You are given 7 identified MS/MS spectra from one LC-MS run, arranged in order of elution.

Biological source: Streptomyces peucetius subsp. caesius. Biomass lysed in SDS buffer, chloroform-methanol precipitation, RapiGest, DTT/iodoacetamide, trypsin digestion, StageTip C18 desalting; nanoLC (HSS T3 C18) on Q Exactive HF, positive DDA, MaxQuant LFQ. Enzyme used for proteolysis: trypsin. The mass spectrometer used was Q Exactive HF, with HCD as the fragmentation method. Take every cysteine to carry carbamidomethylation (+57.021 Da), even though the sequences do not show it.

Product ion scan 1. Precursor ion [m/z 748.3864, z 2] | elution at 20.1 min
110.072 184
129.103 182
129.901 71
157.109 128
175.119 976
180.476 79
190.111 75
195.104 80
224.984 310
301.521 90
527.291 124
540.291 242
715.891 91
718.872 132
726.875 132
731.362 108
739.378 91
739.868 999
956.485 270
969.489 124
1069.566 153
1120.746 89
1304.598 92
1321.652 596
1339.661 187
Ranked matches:
- RLQEQATELHDR | strong
Annotated peaks: 175.12: y1, 540.29: y4, 1339.66: y11, 527.29: b4, 956.49: b8, 1069.57: b9, 1321.65: b11, 157.11: y1-H2O, 739.38: prec-H2O++, 739.87: prec-NH3++, 110.07: immonium H

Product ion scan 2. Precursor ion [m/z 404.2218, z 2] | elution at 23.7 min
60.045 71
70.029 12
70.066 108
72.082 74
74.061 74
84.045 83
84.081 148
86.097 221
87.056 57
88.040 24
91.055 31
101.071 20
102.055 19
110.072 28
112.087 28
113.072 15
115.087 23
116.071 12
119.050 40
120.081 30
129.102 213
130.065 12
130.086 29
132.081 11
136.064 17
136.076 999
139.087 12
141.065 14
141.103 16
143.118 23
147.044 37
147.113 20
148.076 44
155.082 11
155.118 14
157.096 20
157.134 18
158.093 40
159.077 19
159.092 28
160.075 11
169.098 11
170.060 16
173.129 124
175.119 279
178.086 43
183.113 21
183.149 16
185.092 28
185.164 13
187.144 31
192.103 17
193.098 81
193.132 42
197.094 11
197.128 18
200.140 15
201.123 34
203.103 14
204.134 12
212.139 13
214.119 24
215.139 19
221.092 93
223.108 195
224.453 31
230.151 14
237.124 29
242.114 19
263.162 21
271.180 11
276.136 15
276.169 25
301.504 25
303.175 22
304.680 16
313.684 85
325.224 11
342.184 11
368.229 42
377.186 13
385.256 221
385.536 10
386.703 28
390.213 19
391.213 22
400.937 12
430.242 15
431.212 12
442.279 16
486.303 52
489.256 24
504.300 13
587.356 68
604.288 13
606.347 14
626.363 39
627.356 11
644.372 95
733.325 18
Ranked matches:
- YGTTPLR | very strong
Annotated peaks: 175.12: y1, 385.26: y3, 486.30: y4, 587.36: y5, 644.37: y6, 221.09: b2, 158.09: y1-NH3, 271.18: y2-NH3, 368.23: y3-NH3, 626.36: y6-H2O, 313.68: y6-H2O++, 193.10: a2, 141.07: int GT-H2O, 159.08: int GT, 185.09: int TT-H2O, 203.10: int TT, 70.07: immonium P, 74.06: immonium T, 86.10: immonium L/I, 112.09: immonium R-NH3, 136.08: immonium Y

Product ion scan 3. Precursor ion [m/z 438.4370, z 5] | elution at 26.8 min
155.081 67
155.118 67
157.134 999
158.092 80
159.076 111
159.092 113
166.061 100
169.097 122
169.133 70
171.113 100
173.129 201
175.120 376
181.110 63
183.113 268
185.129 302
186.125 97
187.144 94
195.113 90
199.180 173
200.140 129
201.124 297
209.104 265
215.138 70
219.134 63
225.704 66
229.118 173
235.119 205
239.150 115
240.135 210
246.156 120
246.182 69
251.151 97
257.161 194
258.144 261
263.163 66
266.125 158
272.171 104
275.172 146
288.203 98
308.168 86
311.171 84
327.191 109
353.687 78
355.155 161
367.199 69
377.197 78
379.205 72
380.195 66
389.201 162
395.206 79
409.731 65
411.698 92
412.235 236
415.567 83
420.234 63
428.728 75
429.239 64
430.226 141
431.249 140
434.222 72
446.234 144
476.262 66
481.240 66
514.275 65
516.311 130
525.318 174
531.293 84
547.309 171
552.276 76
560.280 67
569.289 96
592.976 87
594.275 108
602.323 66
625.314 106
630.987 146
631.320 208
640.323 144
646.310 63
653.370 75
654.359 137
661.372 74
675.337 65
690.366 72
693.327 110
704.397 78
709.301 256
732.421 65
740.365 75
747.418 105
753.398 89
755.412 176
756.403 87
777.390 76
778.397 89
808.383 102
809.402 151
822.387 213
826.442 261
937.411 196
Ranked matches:
- ALLDAHRGGDVEKATEIHQK | strong
Annotated peaks: 275.17: y2, 412.24: y3, 525.32: y4, 263.16: y4++, 654.36: y5, 755.41: y6, 826.44: y7, 630.99: y17+++, 185.13: b2, 311.17: b6++, 592.98: b17+++, 257.16: y2-H2O, 258.14: y2-NH3, 395.21: y3-NH3, 157.13: a2, 380.20: int EIH, 481.24: int TEIH, 631.32: y17+++ M+1

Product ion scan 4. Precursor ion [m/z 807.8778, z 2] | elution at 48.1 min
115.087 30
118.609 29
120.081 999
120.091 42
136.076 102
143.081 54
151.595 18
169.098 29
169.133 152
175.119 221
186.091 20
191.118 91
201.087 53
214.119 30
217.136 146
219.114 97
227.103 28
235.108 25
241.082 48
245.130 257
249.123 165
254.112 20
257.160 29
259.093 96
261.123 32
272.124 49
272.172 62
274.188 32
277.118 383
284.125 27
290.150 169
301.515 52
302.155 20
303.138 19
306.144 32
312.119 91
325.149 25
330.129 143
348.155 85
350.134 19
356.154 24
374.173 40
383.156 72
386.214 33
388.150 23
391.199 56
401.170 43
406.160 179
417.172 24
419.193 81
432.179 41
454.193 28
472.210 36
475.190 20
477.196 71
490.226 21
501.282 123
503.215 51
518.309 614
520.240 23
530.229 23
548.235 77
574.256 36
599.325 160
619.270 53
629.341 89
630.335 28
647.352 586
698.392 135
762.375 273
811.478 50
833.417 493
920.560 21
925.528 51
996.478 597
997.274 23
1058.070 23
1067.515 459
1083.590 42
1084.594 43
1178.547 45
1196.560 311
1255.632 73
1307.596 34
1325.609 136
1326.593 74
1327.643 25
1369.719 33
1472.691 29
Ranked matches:
- AAFEEAYADEPFVR | very strong
Annotated peaks: 175.12: y1, 274.19: y2, 518.31: y4, 647.35: y5, 762.38: y6, 833.42: y7, 996.48: y8, 1067.52: y9, 1196.56: y10, 1325.61: y11, 143.08: b2, 290.15: b3, 419.19: b4, 548.24: b5, 619.27: b6, 257.16: y2-NH3, 501.28: y4-NH3, 629.34: y5-H2O, 490.23: y8-NH3++, 1178.55: y10-H2O, 1307.60: y11-H2O, 530.23: b5-H2O, 115.09: a2, 391.20: a4, 520.24: a5, 191.12: int AF-CO, 201.09: int EA, 219.11: int AF, 227.10: int EP, 235.11: int AY, 241.08: int EE-H2O, 249.12: int FE-CO, 259.09: int EE, 277.12: int FE, 306.14: int AYA, 312.12: int EEA-H2O, 330.13: int EEA, 348.16: int AFE, 350.13: int YAD, 374.17: int EPF, 388.15: int FEE-H2O, 406.16: int FEE, 477.20: int AFEE, 120.08: immonium F, 136.08: immonium Y
Another precursor seems to contribute: LMLGDGTNIVGGVNPR, charge 2, m/z 806.93; its peaks: 245.13: b2, 272.17: y2, 386.21: y3, 599.33: y6, 698.39: y7, 811.48: y8, 925.53: y9, 1083.59: y11, 1255.63: y13

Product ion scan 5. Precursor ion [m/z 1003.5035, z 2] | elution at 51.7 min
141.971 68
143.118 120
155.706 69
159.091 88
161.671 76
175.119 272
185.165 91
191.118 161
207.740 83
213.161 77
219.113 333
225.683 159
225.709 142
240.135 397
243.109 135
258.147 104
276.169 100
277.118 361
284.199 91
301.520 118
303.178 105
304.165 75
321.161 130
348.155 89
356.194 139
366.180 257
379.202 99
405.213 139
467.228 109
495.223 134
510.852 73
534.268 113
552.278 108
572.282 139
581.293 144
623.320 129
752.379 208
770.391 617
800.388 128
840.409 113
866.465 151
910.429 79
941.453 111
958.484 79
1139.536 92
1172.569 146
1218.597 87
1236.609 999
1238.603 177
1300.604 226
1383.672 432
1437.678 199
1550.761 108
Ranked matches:
- FAFEKFPSADATLTTTMK | strong
Annotated peaks: 379.20: y3, 581.29: y5, 866.47: y8, 1236.61: y12, 1383.67: y13, 219.11: b2, 366.18: b3, 495.22: b4, 623.32: b5, 770.39: b6, 1218.60: y12-H2O, 752.38: b6-H2O, 191.12: a2, 467.23: a4, 240.14: int EK-H2O, 258.15: int EK, 276.17: int KF, 277.12: int FE, 348.16: int AFE, 405.21: int FEK, 552.28: int FEKF

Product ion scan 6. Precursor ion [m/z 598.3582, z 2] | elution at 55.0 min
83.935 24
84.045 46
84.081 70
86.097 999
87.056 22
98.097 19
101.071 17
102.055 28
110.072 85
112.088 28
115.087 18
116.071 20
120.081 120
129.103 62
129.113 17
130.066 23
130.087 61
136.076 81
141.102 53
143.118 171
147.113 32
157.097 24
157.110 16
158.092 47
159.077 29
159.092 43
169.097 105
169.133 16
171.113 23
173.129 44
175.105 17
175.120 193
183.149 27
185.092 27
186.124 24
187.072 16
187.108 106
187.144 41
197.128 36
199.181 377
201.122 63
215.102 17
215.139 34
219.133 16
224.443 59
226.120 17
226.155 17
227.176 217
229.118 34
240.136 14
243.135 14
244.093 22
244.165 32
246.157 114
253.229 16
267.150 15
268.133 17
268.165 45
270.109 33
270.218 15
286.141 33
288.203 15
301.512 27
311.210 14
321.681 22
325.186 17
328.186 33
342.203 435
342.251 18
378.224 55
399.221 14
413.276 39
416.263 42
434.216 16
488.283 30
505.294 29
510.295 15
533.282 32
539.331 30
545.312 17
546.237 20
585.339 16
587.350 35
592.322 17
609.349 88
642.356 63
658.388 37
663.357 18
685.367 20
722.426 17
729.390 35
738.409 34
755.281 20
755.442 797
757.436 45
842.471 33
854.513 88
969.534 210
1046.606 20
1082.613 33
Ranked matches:
- ILDVPAVLEAR | very strong
Annotated peaks: 175.12: y1, 246.16: y2, 488.28: y4, 587.35: y5, 658.39: y6, 755.44: y7, 378.22: y7++, 854.51: y8, 969.53: y9, 1082.61: y10, 227.18: b2, 342.20: b3, 157.11: y1-H2O, 158.09: y1-NH3, 738.41: y7-NH3, 199.18: a2, 141.10: int PA-CO, 143.12: int AV-CO, 169.10: int PA, 169.13: int VP-CO, 171.11: int AV, 187.11: int DV-CO, 197.13: int VP, 201.12: int LD-CO, 215.10: int DV, 215.14: int LE-CO, 229.12: int LD, 243.14: int LE, 268.17: int VPA, 328.19: int LDV, 510.30: int PAVLE, 84.05: immonium E-H2O, 86.10: immonium L/I, 102.06: immonium E, 112.09: immonium R-NH3, 129.11: immonium R

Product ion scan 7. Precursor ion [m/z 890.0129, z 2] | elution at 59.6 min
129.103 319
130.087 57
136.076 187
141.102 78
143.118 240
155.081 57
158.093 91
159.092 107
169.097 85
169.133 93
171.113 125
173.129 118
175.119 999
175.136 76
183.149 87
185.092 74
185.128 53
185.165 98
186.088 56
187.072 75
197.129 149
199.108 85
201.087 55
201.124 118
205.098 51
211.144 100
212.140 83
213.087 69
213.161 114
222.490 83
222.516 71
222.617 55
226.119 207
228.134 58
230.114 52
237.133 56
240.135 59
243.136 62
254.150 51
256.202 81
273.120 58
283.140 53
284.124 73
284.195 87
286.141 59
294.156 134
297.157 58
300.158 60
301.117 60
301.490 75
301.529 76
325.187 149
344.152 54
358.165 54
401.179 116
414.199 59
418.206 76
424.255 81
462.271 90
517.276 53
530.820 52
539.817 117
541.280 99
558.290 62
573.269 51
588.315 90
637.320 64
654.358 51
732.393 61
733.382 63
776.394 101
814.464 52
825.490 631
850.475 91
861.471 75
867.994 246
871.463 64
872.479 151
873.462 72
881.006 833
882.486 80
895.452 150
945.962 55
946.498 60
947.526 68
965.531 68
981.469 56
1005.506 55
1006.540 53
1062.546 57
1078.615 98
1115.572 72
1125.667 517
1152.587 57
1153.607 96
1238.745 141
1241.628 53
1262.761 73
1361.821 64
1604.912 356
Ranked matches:
- ETGPRLPTLLLAVGADR | very strong
Annotated peaks: 175.12: y1, 418.21: y4, 517.28: y5, 588.32: y6, 814.46: y8, 1125.67: y11, 1238.75: y12, 825.49: y16++, 541.28: b5, 654.36: b6, 965.53: b9, 1078.62: b10, 539.82: b10++, 1262.76: b12, 1361.82: b13, 1604.91: b16, 158.09: y1-NH3, 273.12: y2-NH3, 344.15: y3-NH3, 401.18: y4-NH3, 213.09: b2-H2O, 637.32: b6-NH3, 947.53: b9-H2O, 530.82: b10-H2O++, 881.01: prec-H2O++, 143.12: int AV-CO, 155.08: int GP, 171.11: int AV, 183.15: int LP-CO, 185.13: int LA, 187.07: int AD, 199.11: int PT, 211.14: int LP, 228.13: int AVG, 284.20: int LAV